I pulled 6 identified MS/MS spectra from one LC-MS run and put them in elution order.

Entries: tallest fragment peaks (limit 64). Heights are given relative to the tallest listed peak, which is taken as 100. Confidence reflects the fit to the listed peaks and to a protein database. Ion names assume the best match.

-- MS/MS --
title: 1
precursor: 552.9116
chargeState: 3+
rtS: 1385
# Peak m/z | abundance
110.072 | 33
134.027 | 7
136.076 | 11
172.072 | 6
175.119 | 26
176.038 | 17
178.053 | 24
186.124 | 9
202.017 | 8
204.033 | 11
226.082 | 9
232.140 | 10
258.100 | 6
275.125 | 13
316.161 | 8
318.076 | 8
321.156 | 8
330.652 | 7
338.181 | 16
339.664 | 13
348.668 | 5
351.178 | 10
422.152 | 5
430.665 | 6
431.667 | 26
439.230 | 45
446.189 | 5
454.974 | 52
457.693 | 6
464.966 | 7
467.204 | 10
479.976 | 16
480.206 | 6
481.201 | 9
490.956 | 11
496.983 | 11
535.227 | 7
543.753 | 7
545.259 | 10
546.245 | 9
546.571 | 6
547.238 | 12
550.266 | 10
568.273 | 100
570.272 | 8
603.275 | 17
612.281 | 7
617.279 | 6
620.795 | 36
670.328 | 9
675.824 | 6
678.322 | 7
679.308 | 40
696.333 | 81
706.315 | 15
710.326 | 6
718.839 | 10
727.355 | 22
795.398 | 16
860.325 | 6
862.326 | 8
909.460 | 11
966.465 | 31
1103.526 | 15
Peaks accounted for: 110.072 (immonium H), 136.076 (immonium Y), 172.072 (internal GN), 175.119 (y1), 275.125 (internal HH), 321.156 (y2-NH3), 338.181 (y2), 339.664 (y5-H2O(2+)), 348.668 (y5(2+)), 351.178 (internal NVH), 431.667 (b7(2+)), 439.230 (y3), 446.189 (internal HHGN), 481.201 (b8(2+)), 543.753 (y9-NH3(2+)), 547.238 (precursor-NH3(3+)), 550.266 (y4-H2O), 568.273 (y4), 612.281 (y10-NH3(2+)), 620.795 (y10(2+)), 670.328 (y11(2+)), 678.322 (y5-H2O), 679.308 (y5-NH3), 696.333 (y5), 718.839 (y12-NH3(2+)), 727.355 (y12(2+)), 795.398 (y6), 862.326 (b7), 966.465 (y8), 1103.526 (y9)
Interpretation: [Carbamyl]-C[Carbamidomethyl]NVHHGNVQETYR
Estimated confidence: 0.90
Next best: none in contention
Formula: C67H101N25O23S
Monoisotopic mass: 1655.7223 Da
Measured neutral mass: 1655.713 Da
Order not fixed by the main ion series: G6-N7

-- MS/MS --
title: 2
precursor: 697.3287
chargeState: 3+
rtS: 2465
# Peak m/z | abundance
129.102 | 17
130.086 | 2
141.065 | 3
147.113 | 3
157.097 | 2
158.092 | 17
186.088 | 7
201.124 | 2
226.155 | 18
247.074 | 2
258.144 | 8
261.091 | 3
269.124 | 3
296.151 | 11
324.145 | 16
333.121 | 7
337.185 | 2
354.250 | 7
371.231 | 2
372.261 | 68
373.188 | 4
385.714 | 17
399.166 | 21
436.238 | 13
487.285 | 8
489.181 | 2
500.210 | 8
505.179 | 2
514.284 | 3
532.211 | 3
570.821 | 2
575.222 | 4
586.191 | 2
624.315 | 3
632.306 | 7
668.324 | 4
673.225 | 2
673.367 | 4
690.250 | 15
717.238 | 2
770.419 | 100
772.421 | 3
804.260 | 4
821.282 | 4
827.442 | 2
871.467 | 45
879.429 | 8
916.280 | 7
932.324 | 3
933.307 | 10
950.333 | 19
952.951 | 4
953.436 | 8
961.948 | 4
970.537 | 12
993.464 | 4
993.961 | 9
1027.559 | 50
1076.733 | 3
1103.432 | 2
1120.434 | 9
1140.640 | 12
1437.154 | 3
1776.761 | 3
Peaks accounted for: 129.102 (y1-H2O), 130.086 (y1-NH3), 147.113 (y1), 157.097 (internal GV), 158.092 (a2), 186.088 (b2), 201.124 (internal VT), 226.155 (internal PK), 247.074 (internal DM), 258.144 (internal GVT), 261.091 (internal ME), 269.124 (b3-CH4SO), 333.121 (b3), 337.185 (y5(2+)), 354.250 (y3-H2O), 371.231 (internal IGVT), 372.261 (y3), 385.714 (y6(2+)), 399.166 (internal PWD), 436.238 (y7(2+)), 487.285 (y4), 500.210 (internal TPWD), 514.284 (y9(2+)), 570.821 (y10(2+)), 575.222 (b5), 624.315 (internal PWDPK), 673.225 (b6-NH3), 673.367 (y5), 690.250 (b6), 770.419 (y6), 804.260 (b7-NH3), 821.282 (b7), 871.467 (y7), 879.429 (y15(2+)), 932.324 (b8-H2O), 933.307 (b8-NH3), 950.333 (b8), 952.951 (y16(2+)), 970.537 (y8), 1027.559 (y9), 1120.434 (b10), 1140.640 (y10)
Interpretation: NAM[Oxidation]NQDMEIGVTPWDPKK
Estimated confidence: 0.99
Next best: none in contention
Formula: C89H140N24O30S2
Monoisotopic mass: 2088.9609 Da
Measured neutral mass: 2088.964 Da
Order not fixed by the main ion series: N1-A2, N4-Q5, P16-K17

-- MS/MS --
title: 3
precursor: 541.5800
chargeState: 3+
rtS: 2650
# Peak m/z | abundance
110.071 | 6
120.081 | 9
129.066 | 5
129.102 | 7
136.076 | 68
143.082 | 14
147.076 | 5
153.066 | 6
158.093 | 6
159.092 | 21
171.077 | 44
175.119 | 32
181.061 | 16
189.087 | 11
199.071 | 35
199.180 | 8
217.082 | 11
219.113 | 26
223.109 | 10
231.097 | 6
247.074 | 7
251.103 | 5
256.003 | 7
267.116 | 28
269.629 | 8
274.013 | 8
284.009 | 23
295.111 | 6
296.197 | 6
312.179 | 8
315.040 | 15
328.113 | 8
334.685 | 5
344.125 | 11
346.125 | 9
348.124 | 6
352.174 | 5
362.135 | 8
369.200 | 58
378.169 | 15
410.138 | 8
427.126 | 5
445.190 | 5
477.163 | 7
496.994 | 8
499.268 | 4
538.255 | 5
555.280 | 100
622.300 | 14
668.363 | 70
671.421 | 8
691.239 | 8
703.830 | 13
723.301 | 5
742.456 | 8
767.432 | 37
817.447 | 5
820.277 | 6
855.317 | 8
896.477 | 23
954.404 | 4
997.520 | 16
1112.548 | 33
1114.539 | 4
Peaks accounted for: 110.071 (immonium H), 136.076 (immonium Y), 158.093 (y1-NH3), 159.092 (immonium W), 175.119 (y1), 189.087 (a2), 199.071 (b2-H2O), 217.082 (b2), 223.109 (internal SY-CO), 231.097 (internal TE), 247.074 (internal MD), 251.103 (internal SY), 267.116 (internal YM-CO), 269.629 (y4-NH3(2+)), 295.111 (internal YM), 312.179 (y2), 328.113 (internal DTE-H2O), 334.685 (y5(2+)), 346.125 (internal DTE), 348.124 (internal MDT), 352.174 (y3-NH3), 362.135 (b3-H2O), 369.200 (y3), 410.138 (internal YMD), 445.190 (internal DTEV), 477.163 (internal MDTE), 499.268 (y8(2+)), 538.255 (y4-NH3), 555.280 (y4), 622.300 (y10(2+)), 668.363 (y5), 703.830 (y11(2+)), 767.432 (y6), 896.477 (y7), 997.520 (y8), 1112.548 (y9)
Interpretation: [Acetyl]-SSYMDTEVLWGHR
Estimated confidence: 0.99
Next best: none in contention
Formula: C71H103N19O23S
Monoisotopic mass: 1621.7195 Da
Measured neutral mass: 1621.718 Da
Order not fixed by the main ion series: S1-S2

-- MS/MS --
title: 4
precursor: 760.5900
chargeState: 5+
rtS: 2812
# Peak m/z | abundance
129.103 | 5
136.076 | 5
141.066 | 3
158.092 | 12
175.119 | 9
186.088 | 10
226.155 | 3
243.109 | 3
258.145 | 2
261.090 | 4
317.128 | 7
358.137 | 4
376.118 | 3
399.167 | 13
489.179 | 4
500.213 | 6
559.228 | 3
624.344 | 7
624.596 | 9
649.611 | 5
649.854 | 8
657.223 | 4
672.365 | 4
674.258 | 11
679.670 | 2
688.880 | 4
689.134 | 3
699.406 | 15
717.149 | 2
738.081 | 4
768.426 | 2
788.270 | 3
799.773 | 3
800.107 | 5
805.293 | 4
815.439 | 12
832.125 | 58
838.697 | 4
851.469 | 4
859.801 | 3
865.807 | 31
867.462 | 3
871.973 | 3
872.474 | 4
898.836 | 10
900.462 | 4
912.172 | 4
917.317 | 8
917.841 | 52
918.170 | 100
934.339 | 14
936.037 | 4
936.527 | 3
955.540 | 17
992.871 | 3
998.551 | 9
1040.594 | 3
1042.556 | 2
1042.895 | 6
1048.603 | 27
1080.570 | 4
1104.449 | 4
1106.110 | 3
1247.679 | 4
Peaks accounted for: 136.076 (immonium Y), 158.092 (a2), 175.119 (y1), 186.088 (b2), 226.155 (internal PK), 243.109 (internal NQ), 258.145 (internal GVT), 261.090 (internal ME), 317.128 (b3), 358.137 (internal NQD), 376.118 (internal DME), 399.167 (internal PWD), 489.179 (internal MNQD), 500.213 (internal TPWD), 559.228 (b5), 657.223 (b6-NH3), 672.365 (y6), 674.258 (b6), 699.406 (y18(3+)), 788.270 (b7-NH3), 799.773 (y20(3+)), 800.107 (y20(3+) isotope), 805.293 (b7), 815.439 (y14(2+)), 832.125 (y21(3+)), 865.807 (y22(3+)), 871.973 (y15(2+)), 872.474 (y15(2+) isotope), 898.836 (y23(3+)), 917.317 (b8-NH3), 917.841 (y24(3+)), 918.170 (y24(3+) isotope), 934.339 (b8), 936.037 (y16(2+)), 955.540 (y25(3+)), 998.551 (y26(3+)), 1048.603 (y18(2+)), 1080.570 (y28(3+)), 1104.449 (b10), 1106.110 (y19(2+)), 1247.679 (y21(2+))
Interpretation: NAMNQDMEIGVTPWDPKKIPKQARDYVPIATDR with an M+1 precursor
Estimated confidence: 0.90
Next best: none in contention
Formula: C166H265N47O51S2
Monoisotopic mass: 3796.9029 Da
Measured neutral mass: 3797.914 Da (M+1 peak)
Order not fixed by the main ion series: N1-A2, N4-Q5, P16-K17, P20-V27, P28-D32

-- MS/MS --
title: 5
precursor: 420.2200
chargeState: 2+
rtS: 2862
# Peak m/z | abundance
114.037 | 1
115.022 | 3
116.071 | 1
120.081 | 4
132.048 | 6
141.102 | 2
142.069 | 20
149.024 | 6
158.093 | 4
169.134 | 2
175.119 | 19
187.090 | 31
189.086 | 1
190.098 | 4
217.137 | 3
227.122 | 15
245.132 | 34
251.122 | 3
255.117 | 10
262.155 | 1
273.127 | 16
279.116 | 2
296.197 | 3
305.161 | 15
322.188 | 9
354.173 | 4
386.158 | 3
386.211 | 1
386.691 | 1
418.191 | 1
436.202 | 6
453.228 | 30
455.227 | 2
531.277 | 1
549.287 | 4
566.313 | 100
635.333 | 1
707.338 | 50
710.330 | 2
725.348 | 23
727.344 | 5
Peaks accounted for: 120.081 (immonium F), 158.093 (y1-NH3), 175.119 (y1), 217.137 (internal LM-CO), 245.132 (internal LM), 251.122 (internal MF-CO), 279.116 (internal MF), 305.161 (y2-NH3), 322.188 (y2), 436.202 (y3-NH3), 453.228 (y3), 549.287 (y4-NH3), 566.313 (y4)
Interpretation: LC[Carbamidomethyl]LMFR
Estimated confidence: 0.98
Next best: none in contention
Formula: C37H62N10O8S2
Monoisotopic mass: 838.4194 Da
Measured neutral mass: 838.425 Da
Order not fixed by the main ion series: L1-C2

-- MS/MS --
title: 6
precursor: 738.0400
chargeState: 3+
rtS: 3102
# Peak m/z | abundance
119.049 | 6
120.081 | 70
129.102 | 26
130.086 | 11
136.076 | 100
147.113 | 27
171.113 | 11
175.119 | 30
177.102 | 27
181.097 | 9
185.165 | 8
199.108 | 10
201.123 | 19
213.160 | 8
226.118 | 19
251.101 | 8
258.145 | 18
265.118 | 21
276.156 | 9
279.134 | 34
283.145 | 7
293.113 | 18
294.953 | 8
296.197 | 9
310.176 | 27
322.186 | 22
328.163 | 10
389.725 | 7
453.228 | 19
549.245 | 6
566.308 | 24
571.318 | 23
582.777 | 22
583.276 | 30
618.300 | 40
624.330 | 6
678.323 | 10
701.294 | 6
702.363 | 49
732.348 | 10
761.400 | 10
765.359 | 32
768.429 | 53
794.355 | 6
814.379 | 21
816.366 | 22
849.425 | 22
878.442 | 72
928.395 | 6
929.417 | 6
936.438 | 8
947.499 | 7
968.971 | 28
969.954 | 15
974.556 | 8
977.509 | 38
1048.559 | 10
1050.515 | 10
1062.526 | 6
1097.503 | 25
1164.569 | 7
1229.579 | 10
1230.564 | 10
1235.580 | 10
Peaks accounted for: 120.081 (immonium F), 129.102 (y1-H2O), 130.086 (y1-NH3), 147.113 (y1), 171.113 (internal AV), 185.165 (internal VI-CO), 201.123 (internal IS), 213.160 (internal VI), 258.145 (y2-H2O), 276.156 (y2), 571.318 (b5), 582.777 (b10(2+)), 583.276 (b10(2+) isotope), 618.300 (b11(2+)), 678.323 (y5), 702.363 (b6), 732.348 (precursor-NH3(3+)), 765.359 (y6), 849.425 (b7), 878.442 (y7), 968.971 (b17(2+)), 977.509 (y8), 1048.559 (y9), 1050.515 (b9), 1164.569 (b10), 1235.580 (b11)
Interpretation: RAETLMFSNNAVISMRDEK
Estimated confidence: 0.90
Next best: none in contention
Formula: C92H154N28O31S2
Monoisotopic mass: 2211.0776 Da
Measured neutral mass: 2211.098 Da
Order not fixed by the main ion series: R1-L5, S8-N9, M15-D17

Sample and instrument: Sampled organism(s): Homo sapiens. Digestion: trypsin. MS/MS fragmentation: HCD.